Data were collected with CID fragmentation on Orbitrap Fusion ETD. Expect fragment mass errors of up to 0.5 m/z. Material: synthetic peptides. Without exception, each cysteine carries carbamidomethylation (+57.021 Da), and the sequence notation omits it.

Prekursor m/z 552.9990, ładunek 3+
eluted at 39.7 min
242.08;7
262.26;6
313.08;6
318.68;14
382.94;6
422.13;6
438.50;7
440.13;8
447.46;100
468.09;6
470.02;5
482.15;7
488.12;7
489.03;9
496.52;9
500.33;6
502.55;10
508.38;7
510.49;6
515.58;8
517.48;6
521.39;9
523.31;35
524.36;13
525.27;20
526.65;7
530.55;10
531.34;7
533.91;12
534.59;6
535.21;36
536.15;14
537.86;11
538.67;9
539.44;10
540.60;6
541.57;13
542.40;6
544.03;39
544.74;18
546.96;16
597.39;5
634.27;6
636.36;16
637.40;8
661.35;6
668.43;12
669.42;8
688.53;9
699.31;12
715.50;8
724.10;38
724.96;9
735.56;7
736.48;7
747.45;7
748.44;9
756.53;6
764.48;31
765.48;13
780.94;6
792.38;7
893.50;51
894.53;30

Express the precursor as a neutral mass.
First m/z − 1.00728, then × 3: 1655.975 Da.

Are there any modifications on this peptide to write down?
Modifications to report: none.

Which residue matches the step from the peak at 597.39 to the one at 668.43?
Gap 71.04: alanine (A), residue mass 71.04.

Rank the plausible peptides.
{"PLALQLQPQASLHLK": 0.99}

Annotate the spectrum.
597.39 (y5); 668.43 (y6); 893.50 (y8); 447.46 (y8++); 688.53 (y12++); 724.10 (y13++); 523.31 (b5); 636.36 (b6); 764.48 (b7); 699.31 (b13++); 546.96 (parent-H2O+++); 524.36 (b5 isotope); 637.40 (b6 isotope); 765.48 (b7 isotope); 894.53 (y8 isotope)

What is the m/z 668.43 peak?
The ion y6 gives the peak at m/z 668.43; it corresponds to the last 6 residues (ASLHLK), charge 1+.

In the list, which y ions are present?
y5, y6, y8, y12 and y13.

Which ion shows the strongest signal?
m/z 447.46: y8++, the last 8 residues (PQASLHLK), charge 2+.

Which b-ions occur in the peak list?
b5, b6, b7 and b13.